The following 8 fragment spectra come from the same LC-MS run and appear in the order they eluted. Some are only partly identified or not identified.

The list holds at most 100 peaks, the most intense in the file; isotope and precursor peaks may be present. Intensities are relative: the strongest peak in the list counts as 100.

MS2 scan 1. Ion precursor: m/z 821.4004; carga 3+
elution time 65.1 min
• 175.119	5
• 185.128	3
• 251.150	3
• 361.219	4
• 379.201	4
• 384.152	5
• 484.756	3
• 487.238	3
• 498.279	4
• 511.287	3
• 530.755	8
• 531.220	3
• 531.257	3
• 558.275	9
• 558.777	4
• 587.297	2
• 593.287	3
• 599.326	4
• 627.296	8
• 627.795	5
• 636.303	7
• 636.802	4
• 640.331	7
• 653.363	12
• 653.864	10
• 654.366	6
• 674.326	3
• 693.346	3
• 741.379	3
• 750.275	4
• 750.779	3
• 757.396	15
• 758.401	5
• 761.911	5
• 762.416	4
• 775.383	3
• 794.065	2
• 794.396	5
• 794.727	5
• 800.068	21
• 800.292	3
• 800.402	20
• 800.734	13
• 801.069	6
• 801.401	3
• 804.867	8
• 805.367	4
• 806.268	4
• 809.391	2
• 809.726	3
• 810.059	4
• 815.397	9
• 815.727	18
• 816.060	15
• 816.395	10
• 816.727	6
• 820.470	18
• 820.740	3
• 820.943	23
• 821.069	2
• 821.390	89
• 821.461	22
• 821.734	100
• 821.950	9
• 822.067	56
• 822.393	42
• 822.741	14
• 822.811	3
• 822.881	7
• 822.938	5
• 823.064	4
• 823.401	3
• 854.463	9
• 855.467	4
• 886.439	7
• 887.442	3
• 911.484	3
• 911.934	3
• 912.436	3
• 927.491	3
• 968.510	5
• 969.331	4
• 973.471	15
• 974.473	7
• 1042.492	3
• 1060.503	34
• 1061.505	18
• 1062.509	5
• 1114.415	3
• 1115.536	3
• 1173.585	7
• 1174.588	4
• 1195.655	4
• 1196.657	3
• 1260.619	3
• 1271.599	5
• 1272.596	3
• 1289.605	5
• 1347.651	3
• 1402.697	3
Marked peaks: y(1) (175.12); y(3) (361.22); y(4) (498.28); y(5) (599.33); y(7) (757.40); y(7) 2+ (379.20); y(8) (886.44); y(9) (973.47); y(9) 2+ (487.24); y(10) (1060.50); y(10) 2+ (530.76); y(11) (1173.59); y(11) 2+ (587.30); y(12) (1260.62); y(13) (1347.65); y(13) 2+ (674.33); y(16) 2+ (804.87); y(18) 2+ (911.93); b(4) (511.29); b(5) (640.33); b(6) (741.38); b(7) (854.46); b(8) (911.48); b(9) (968.51); b(9) 2+ (484.76); b(10) (1115.54); b(10) 2+ (558.28); b(12) (1289.61); b(13) (1402.70); y(10)-H2O (1042.49); b(12)-H2O (1271.60); b(12)-H2O 2+ (636.30); parent-CH4SO 3+ (800.07); parent-H2O 3+ (815.40); parent-NH3 3+ (815.73); y(10) 2+ isotope (531.26); b(10) 2+ isotope (558.78); b(12)-H2O 2+ isotope (636.80); y(7) isotope (758.40); parent-CH4SO 3+ isotope (800.40); parent-CH4SO 3+ 2nd isotope (800.73); parent-CH4SO 3+ 3rd isotope (801.07); y(16) 2+ isotope (805.37); parent-NH3 3+ isotope (816.06); parent-NH3 3+ 2nd isotope (816.40); parent-NH3 3+ 3rd isotope (816.73); b(7) isotope (855.47); y(8) isotope (887.44); y(18) 2+ isotope (912.44); y(9) isotope (974.47); y(10) isotope (1061.51); y(10) 2nd isotope (1062.51); y(11) isotope (1174.59); b(12)-H2O isotope (1272.60)
Candidate: [+26.0157]-KENLETLGGM[+15.9949]SSISSEGTTHSVR
Confidence: very likely, 90%
Close rivals: none in contention
Modifications: an acetaldehyde adduct on the N-terminus and oxidation on M10 | Error: +1.6 ppm

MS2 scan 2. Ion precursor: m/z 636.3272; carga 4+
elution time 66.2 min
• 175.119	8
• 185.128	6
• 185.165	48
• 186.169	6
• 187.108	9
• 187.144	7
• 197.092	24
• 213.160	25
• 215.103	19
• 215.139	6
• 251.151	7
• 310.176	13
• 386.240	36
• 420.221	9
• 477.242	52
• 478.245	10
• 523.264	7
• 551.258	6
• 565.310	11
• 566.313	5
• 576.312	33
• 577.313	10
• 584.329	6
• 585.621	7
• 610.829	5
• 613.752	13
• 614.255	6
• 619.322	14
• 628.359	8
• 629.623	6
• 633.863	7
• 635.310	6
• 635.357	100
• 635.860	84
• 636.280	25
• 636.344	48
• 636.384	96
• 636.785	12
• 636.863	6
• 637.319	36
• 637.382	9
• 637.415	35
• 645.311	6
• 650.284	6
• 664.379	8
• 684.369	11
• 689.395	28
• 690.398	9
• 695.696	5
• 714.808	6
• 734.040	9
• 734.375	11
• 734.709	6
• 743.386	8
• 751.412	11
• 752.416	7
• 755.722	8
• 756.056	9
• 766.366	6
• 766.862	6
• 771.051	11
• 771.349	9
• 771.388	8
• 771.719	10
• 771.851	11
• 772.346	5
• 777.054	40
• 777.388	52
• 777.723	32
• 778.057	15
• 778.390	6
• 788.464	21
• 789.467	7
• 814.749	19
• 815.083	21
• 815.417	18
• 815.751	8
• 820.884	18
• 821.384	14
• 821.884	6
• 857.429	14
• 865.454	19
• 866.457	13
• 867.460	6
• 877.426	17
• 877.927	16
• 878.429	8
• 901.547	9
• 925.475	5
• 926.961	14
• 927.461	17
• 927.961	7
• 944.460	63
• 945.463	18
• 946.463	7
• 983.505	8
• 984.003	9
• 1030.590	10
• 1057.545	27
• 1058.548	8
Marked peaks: y(1) (175.12); y(4) (420.22); y(5) (477.24); y(6) (576.31); y(7) (689.40); y(8) (788.46); y(9) (901.55); y(10) (1030.59); y(11) 2+ (584.33); y(12) 2+ (633.86); y(19) 3+ (695.70); y(20) 3+ (734.04); y(21) 3+ (777.05); y(22) 3+ (814.75); b(2) (213.16); b(14) 2+ (820.88); b(15) 2+ (877.43); b(16) 2+ (926.96); b(17) 2+ (983.51); a(2) (185.17); int(DV-CO) (187.11); int(DV) (215.10); a(2) isotope (186.17); y(5) isotope (478.25); y(6) isotope (577.31); y(7) isotope (690.40); y(20) 3+ isotope (734.38); y(20) 3+ 2nd isotope (734.71); y(21) 3+ isotope (777.39); y(21) 3+ 2nd isotope (777.72); y(21) 3+ 3rd isotope (778.06); y(8) isotope (789.47); y(22) 3+ isotope (815.08); y(22) 3+ 2nd isotope (815.42); y(22) 3+ 3rd isotope (815.75); b(14) 2+ isotope (821.38); b(14) 2+ 2nd isotope (821.88); b(15) 2+ isotope (877.93); b(15) 2+ 2nd isotope (878.43); b(16) 2+ isotope (927.46); b(16) 2+ 2nd isotope (927.96); b(17) 2+ isotope (984.00)
Candidate: VLEDADM[+15.9949]NKKDVHEIVLVGGSTR at M+1
Confidence: very likely, 90%
Close rivals: none in contention
Modifications: oxidation on M7 | Chemical formula: C107H181N31O38S

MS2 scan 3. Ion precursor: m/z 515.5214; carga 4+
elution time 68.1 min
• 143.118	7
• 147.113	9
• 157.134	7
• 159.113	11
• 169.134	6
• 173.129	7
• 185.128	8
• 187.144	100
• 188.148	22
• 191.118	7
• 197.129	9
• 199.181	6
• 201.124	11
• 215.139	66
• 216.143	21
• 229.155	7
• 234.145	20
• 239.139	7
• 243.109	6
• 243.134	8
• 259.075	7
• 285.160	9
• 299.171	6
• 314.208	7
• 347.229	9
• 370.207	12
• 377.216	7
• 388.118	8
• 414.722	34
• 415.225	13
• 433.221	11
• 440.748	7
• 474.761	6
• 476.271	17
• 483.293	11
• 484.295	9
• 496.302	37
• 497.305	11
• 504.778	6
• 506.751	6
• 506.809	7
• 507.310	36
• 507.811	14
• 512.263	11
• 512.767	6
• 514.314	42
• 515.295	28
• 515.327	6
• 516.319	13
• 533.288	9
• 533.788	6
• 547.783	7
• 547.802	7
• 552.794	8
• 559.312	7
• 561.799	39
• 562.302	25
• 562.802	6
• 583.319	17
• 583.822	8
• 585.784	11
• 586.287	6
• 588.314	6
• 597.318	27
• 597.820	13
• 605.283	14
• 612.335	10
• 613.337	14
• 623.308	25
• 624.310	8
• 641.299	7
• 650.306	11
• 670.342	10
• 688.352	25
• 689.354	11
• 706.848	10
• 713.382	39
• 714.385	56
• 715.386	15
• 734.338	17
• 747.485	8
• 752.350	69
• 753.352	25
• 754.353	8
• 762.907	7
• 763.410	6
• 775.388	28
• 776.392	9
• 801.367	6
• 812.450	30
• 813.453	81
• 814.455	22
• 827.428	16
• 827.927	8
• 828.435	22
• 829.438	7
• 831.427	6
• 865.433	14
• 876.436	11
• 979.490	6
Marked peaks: y(1) (147.11); y(2) (234.15); y(3) (347.23); y(4) (476.27); y(5) (623.31); y(6) (752.35); y(7) (865.43); y(7) 2+ (433.22); b(2) (215.14); b(8) 2+ (440.75); b(10) 2+ (504.78); b(11) 2+ (533.29); b(12) 2+ (561.80); b(13) 2+ (597.32); y(5)-CH4SO (559.31); y(6)-CH4SO (688.35); y(6)-H2O (734.34); b(2)-H2O (197.13); b(12)-H2O 2+ (552.79); b(13)-H2O 2+ (588.31); a(2) (187.14); int(AGGG) (243.11); int(GGAI) (299.17); a(2) isotope (188.15); b(2) isotope (216.14); b(11) 2+ isotope (533.79); b(12) 2+ isotope (562.30); b(12) 2+ 2nd isotope (562.80); b(13) 2+ isotope (597.82); y(5) isotope (624.31); y(6)-CH4SO isotope (689.35); y(6) isotope (753.35); y(6) 2nd isotope (754.35)
Candidate: TIKHDSVVAGGGAIEM[+15.9949]ELSK at M+1
Confidence: near certain, 99%
Close rivals: none in contention
Modifications: oxidation on M16 | Chemical formula: C87H148N24O31S

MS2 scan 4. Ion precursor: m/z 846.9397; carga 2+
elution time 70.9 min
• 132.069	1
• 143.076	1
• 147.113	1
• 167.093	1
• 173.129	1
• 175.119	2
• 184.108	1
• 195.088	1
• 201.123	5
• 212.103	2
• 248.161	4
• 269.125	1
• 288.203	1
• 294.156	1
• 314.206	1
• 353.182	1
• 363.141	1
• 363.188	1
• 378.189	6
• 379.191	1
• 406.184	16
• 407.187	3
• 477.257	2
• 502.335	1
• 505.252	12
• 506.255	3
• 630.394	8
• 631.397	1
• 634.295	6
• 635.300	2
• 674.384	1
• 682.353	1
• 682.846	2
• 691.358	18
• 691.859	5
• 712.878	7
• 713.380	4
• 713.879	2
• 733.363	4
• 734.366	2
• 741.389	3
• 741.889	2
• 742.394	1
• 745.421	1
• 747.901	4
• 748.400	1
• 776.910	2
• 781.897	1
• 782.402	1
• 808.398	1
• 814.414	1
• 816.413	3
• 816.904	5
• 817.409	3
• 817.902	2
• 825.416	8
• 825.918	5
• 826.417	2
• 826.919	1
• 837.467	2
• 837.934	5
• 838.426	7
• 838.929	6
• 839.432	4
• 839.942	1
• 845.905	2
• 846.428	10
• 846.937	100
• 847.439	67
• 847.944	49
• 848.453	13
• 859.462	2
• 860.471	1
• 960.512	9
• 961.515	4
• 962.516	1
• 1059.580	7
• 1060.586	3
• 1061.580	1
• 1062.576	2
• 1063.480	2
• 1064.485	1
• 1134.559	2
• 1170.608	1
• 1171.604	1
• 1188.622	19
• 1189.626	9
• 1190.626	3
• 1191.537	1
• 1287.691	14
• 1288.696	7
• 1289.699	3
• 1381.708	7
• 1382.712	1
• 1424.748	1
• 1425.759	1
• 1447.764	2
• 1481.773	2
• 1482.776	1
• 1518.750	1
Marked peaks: y(1) (175.12); y(2) (288.20); y(4) (502.34); y(6) (630.39); y(7) (745.42); y(8) (859.46); y(9) (960.51); y(10) (1059.58); y(11) (1188.62); y(12) (1287.69); y(13) (1424.75); y(13) 2+ (712.88); y(14) (1481.77); y(14) 2+ (741.39); y(15) 2+ (776.91); b(2) (212.10); b(3) (269.13); b(4) (406.18); b(5) (505.25); b(6) (634.30); b(7) (733.36); b(10) (1063.48); b(12) (1191.54); b(15) (1518.75); y(11)-H2O (1170.61); y(11)-NH3 (1171.60); a(2) (184.11); a(4) (378.19); a(5) (477.26); parent-H2O 2+ (837.93); parent-NH3 2+ (838.43); parent 2+ (846.94); int(GH-CO) (167.09); int(VT-CO) (173.13); int(GH) (195.09); int(VT) (201.12); int(GHV) (294.16); a(4) isotope (379.19); b(4) isotope (407.19); b(5) isotope (506.26); y(6) isotope (631.40); b(6) isotope (635.30); y(13) 2+ isotope (713.38); y(13) 2+ 2nd isotope (713.88); b(7) isotope (734.37); y(14) 2+ isotope (741.89); y(14) 2+ 2nd isotope (742.39); parent-NH3 2+ isotope (838.93); parent-NH3 2+ 2nd isotope (839.43); parent 2+ isotope (847.44); parent 2+ 2nd isotope (847.94); parent 2+ 3rd isotope (848.45); y(8) isotope (860.47); y(9) isotope (961.52); y(9) 2nd isotope (962.52); y(10) isotope (1060.59); y(10) 2nd isotope (1061.58); b(10) isotope (1064.49); y(11) isotope (1189.63); y(11) 2nd isotope (1190.63); y(12) isotope (1288.70); y(12) 2nd isotope (1289.70); y(13) isotope (1425.76); y(14) isotope (1482.78)
Candidate: [+26.0157]-NAGHVEVTNDGATILR
Confidence: very likely, 85%
Close rivals: something else, long shot, 15%
Modifications: an acetaldehyde adduct on the N-terminus | Error: +3.4 ppm

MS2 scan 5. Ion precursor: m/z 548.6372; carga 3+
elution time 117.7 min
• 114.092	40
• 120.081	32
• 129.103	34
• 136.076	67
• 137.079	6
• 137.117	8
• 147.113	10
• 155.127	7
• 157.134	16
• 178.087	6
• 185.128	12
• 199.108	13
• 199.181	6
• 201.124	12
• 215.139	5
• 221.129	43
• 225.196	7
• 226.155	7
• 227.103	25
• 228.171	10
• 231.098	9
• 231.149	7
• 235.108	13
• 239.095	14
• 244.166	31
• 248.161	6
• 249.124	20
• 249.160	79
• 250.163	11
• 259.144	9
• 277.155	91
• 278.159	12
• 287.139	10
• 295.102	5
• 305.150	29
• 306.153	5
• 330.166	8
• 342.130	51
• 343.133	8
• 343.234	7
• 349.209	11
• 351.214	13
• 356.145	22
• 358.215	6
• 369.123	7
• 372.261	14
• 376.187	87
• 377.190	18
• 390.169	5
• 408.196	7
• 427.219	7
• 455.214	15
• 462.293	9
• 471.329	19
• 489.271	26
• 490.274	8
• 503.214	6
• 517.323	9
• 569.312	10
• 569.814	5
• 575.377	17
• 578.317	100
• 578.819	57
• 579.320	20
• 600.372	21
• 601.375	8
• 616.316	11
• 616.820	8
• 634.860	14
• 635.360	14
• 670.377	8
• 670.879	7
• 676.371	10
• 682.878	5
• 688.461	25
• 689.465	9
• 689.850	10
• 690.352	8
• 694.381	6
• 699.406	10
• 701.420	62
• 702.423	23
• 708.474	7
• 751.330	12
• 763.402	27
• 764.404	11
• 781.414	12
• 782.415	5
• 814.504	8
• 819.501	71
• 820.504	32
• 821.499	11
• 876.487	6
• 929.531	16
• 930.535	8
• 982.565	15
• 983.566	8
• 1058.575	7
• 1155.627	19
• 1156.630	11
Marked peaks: y(1) (147.11); y(2) (244.17); y(3) (372.26); y(4) (471.33); y(5) (600.37); y(6) (701.42); y(6) 2+ (351.21); y(7) (814.50); y(8) (929.53); y(9) (1058.58); y(10) (1155.63); y(10) 2+ (578.32); y(11) 2+ (634.86); y(12) 2+ (670.38); b(2) (305.15); b(3) (376.19); b(4) (489.27); y(1)-H2O (129.10); y(2)-H2O (226.16); y(10)-H2O 2+ (569.31); b(2)-H2O (287.14); a(1) (114.09); a(2) (277.16); int(AL-CO) (157.13); int(AL) (185.13); int(PE-CO) (199.11); int(IT) (215.14); int(PE) (227.10); int(VK) (228.17); int(TE) (231.10); int(YA) (235.11); int(DIT) (330.17); int(PED) (342.13); int(LPED) (455.21); imm Y (136.08); imm Y isotope (137.08); a(2) isotope (278.16); b(2) isotope (306.15); int(PED) isotope (343.13); b(3) isotope (377.19); b(4) isotope (490.27); y(10)-H2O 2+ isotope (569.81); y(10) 2+ isotope (578.82); y(10) 2+ 2nd isotope (579.32); y(5) isotope (601.38); y(11) 2+ isotope (635.36); y(12) 2+ isotope (670.88); y(6) isotope (702.42); y(8) isotope (930.54); y(10) isotope (1156.63)
Candidate: [+42.0106]-VYALPEDITEVKPK
Confidence: likely, 80%
Close rivals: something else, long shot, 20%

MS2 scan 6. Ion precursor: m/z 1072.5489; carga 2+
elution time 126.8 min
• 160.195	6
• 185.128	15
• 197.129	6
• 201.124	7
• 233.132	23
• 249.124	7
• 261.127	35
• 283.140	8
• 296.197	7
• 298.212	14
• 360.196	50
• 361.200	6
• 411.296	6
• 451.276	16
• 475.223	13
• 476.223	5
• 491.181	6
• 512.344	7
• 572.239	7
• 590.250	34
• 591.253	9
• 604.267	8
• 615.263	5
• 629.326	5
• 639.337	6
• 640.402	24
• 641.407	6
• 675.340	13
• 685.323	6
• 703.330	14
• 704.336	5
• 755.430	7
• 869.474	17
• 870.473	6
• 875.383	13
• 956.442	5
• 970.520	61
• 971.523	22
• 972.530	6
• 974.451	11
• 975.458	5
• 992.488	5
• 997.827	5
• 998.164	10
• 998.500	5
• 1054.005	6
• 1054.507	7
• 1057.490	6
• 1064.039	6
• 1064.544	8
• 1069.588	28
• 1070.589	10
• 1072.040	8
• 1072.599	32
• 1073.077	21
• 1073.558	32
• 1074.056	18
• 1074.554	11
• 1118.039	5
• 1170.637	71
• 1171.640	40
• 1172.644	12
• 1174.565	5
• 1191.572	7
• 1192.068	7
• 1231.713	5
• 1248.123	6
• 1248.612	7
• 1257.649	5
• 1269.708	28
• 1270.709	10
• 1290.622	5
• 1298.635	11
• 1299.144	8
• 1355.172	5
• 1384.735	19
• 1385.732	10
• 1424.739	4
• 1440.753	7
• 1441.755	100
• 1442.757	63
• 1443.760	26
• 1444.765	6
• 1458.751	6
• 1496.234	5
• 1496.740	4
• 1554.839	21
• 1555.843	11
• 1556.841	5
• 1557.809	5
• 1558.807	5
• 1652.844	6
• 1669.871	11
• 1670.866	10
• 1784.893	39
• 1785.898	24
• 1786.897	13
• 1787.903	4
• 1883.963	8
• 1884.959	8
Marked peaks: y(1) (185.13); y(2) (298.21); y(3) (411.30); y(4) (512.34); y(6) (640.40); y(7) (755.43); y(8) (869.47); y(9) (970.52); y(10) (1069.59); y(11) (1170.64); y(12) (1269.71); y(13) (1384.74); y(14) (1441.76); y(15) (1554.84); y(16) (1669.87); y(17) (1784.89); y(18) (1883.96); b(2) (261.13); b(3) (360.20); b(4) (475.22); b(5) (590.25); b(6) (703.33); b(8) (875.38); b(9) (974.45); b(11) (1174.57); y(14)-NH3 (1424.74); y(16)-NH3 (1652.84); b(2)-CH4SO (197.13); b(3)-CH4SO (296.20); b(5)-H2O (572.24); b(6)-CH4SO (639.34); b(6)-H2O (685.32); b(9)-H2O (956.44); b(10)-H2O (1057.49); a(2) (233.13); a(6) (675.34); parent-NH3 2+ (1064.04); int(VT) (201.12); b(3) isotope (361.20); b(4) isotope (476.22); b(5) isotope (591.25); y(6) isotope (641.41); b(6) isotope (704.34); y(8) isotope (870.47); y(9) isotope (971.52); y(9) 2nd isotope (972.53); b(9) isotope (975.46); parent-NH3 2+ isotope (1064.54); y(10) isotope (1070.59); y(11) isotope (1171.64); y(11) 2nd isotope (1172.64); y(12) isotope (1270.71); y(13) isotope (1385.73); y(14) isotope (1442.76); y(14) 2nd isotope (1443.76); y(14) 3rd isotope (1444.77); y(15) isotope (1555.84); y(15) 2nd isotope (1556.84); y(16) isotope (1670.87); y(17) isotope (1785.90); y(17) 2nd isotope (1786.90); y(17) 3rd isotope (1787.90); y(18) isotope (1884.96)
Candidate: M[+15.9949]LVDDIGDVTVTNDGATILR[+10.0083]
Confidence: near certain, 99%
Close rivals: none in contention
Modifications: oxidation on M1 and a heavy SILAC label on R20 | Chemical formula: C83[13C]6H152N20[15N]4O34S | Error: +5.9 ppm

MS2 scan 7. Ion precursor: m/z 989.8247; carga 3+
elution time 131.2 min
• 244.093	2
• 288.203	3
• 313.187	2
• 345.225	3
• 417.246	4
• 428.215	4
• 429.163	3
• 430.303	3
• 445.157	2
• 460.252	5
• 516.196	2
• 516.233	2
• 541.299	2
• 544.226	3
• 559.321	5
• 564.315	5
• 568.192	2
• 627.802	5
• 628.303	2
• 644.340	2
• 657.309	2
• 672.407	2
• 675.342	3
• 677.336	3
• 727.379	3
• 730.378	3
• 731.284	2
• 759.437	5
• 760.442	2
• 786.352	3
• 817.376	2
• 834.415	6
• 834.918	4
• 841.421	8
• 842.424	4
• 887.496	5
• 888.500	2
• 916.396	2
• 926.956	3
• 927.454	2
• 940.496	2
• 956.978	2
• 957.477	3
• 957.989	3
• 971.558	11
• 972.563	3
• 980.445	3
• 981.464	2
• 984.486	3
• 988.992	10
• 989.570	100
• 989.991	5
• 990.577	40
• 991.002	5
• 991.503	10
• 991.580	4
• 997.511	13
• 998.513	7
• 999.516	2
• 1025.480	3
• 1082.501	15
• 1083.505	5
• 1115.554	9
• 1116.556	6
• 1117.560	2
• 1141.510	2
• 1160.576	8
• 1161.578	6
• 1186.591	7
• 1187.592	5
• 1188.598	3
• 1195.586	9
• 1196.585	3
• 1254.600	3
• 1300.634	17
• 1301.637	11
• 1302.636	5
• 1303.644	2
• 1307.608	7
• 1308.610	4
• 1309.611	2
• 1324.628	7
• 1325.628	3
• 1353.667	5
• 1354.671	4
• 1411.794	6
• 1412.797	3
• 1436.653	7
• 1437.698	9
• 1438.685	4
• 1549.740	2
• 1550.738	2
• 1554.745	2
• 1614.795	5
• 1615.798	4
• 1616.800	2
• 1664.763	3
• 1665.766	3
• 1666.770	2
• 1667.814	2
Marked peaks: y(3) (345.23); y(4) (460.25); y(5) (559.32); y(6) (672.41); y(7) (759.44); y(8) (887.50); y(9) (1115.55); y(10) (1186.59); y(11) (1300.63); y(14) (1614.80); b(4) (429.16); b(5) (516.20); b(7) (731.28); b(9) (916.40); b(11) (1141.51); b(12) (1254.60); b(12) 2+ (627.80); b(13) (1353.67); b(13) 2+ (677.34); b(15) (1554.75); b(16) (1667.81); b(16) 2+ (834.42); b(18) 2+ (926.96); b(12) 2+ isotope (628.30); y(7) isotope (760.44); b(16) 2+ isotope (834.92); y(8) isotope (888.50); b(18) 2+ isotope (927.45); y(9) isotope (1116.56); y(9) 2nd isotope (1117.56); y(10) isotope (1187.59); y(10) 2nd isotope (1188.60); y(11) isotope (1301.64); y(11) 2nd isotope (1302.64); y(11) 3rd isotope (1303.64); b(13) isotope (1354.67); y(14) isotope (1615.80); y(14) 2nd isotope (1616.80)
Candidate: [+26.0157]-EGTDSSQGKPQLVSNINAC[+125.0477]QSIVDAVR
Confidence: likely, 70%
Close rivals: something else, long shot, 30%

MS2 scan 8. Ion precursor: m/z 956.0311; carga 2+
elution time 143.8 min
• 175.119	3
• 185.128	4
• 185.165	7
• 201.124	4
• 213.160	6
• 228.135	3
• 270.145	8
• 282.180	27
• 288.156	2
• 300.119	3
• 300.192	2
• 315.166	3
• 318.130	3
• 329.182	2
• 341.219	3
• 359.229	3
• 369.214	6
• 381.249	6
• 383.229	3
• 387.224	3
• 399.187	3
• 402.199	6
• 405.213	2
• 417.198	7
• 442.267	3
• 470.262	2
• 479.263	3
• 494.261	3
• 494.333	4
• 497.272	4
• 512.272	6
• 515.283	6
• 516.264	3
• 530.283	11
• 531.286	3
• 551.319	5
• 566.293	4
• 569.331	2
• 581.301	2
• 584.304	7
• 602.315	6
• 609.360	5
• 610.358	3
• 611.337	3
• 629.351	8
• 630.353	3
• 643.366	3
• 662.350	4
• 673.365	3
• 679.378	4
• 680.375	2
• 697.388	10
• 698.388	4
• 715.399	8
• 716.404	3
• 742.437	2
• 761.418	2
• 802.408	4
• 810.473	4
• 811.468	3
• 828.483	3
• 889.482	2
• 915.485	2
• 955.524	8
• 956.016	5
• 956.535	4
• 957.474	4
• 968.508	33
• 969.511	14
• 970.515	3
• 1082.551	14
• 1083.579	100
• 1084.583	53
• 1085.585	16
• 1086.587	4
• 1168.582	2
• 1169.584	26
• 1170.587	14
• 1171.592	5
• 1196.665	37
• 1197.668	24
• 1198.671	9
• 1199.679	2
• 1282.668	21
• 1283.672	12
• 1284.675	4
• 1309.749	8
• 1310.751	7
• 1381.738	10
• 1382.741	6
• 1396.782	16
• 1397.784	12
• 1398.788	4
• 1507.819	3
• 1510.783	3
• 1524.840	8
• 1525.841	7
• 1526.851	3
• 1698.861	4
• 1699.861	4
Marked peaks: y(1) (175.12); y(6) (673.37); y(7) (802.41); y(8) (915.49); y(10) (1083.58); y(11) (1196.67); y(12) (1309.75); y(13) (1396.78); y(14) (1524.84); b(2) (201.12); b(3) (288.16); b(4) (387.22); b(5) (515.28); b(6) (602.32); b(7) (715.40); b(8) (828.48); y(9)-H2O (968.51); y(14)-NH3 (1507.82); b(3)-H2O (270.15); b(4)-H2O (369.21); b(5)-H2O (497.27); b(6)-H2O (584.30); b(7)-H2O (697.39); b(8)-H2O (810.47); a(4) (359.23); int(AL) (185.13); int(VQ) (228.14); int(IPA) (282.18); int(SVQ) (315.17); int(QSI) (329.18); int(SSVQ) (402.20); int(QSII) (442.27); b(7)-H2O isotope (698.39); b(7) isotope (716.40); y(9)-H2O isotope (969.51); y(9)-H2O 2nd isotope (970.52); y(10) isotope (1084.58); y(10) 2nd isotope (1085.59); y(10) 3rd isotope (1086.59); y(11) isotope (1197.67); y(11) 2nd isotope (1198.67); y(11) 3rd isotope (1199.68); y(12) isotope (1310.75); y(13) isotope (1397.78); y(13) 2nd isotope (1398.79); y(14) isotope (1525.84); y(14) 2nd isotope (1526.85)
Candidate: ISSVQSIIPALELANAQ[+0.9840]R
Confidence: likely, 65%
Close rivals: ISSVQSIIPALELAN[+0.9840]AQR, long shot, 30%
Same sequence; the site is what is uncertain.

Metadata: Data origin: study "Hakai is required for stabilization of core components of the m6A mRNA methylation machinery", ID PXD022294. The sample is from Drosophila melanogaster. The study asks how the E3 ubiquitin ligase Hakai contributes to the m6A mRNA methyltransferase complex in Drosophila S2R+ cells. Proteome analyses compared Hakai-depleted cells with lacZ dsRNA control cells using SILAC forward and reverse label swaps, and label-free proteomes were acquired for control knockdowns. Cleaved with trypsin. These are HCD spectra acquired on Q Exactive Plus.